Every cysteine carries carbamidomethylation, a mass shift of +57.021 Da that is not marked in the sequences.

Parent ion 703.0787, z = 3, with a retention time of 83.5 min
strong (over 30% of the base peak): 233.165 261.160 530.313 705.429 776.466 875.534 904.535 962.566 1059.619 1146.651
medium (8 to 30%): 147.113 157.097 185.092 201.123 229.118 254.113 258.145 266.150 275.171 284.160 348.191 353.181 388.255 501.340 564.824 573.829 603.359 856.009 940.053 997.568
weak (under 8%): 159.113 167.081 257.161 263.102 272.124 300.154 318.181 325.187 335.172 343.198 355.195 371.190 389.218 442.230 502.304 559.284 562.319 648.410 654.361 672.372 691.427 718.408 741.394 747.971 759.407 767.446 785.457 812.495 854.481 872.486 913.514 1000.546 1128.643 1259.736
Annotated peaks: y1 147.113; a2 201.123; b2 229.118; b3 300.154; y5 562.319; y17+++ 603.359; y13++ 691.427; y7 718.408; y14++ 747.971; y15++ 812.495; y16++ 856.009; y17++ 904.535; y18++ 940.053; y19++ 997.568
Proposed peptides: {"IDAPSELLRPIALGVSNTLK": "secure"}
Mods: none
Molecular formula: C94H163N25O29
Monoisotopic mass: 2106.2049 Da
Precursor mass error: +4.5 ppm
Explained intensity: 16%
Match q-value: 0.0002
Source protein: Serine type protease, similar to Protease Do-like 1, chloroplast (Esi_0142_0050, D7FK95)
Position in protein: 162-181
Taxon: Ectocarpus siliculosus
Neutral mass: 2106.214 Da
Residues the ladder does not order: L8-L13, G14-V15, S16-L19
Apparently also in the isolation window: FLSPSVAGFLLQK [z=2] - b2 261.160; y2 275.171; b3 348.191; y3 388.255; y4 501.340; y5 648.410; y6 705.429; b8 759.407; y7 776.466; y8 875.534; y9 962.566; y10 1059.619; y11 1146.651; y12 1259.736

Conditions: The sample material stems from Ectocarpus siliculosus. The sample: strain: Ec32; material: histones from isolated nuclei; extract: acid-extracted histones, SDS-PAGE gel band, protease digest. Proteins were cut into peptides with trypsin. MS2 spectra: HCD, acquired on Q Exactive HF-X.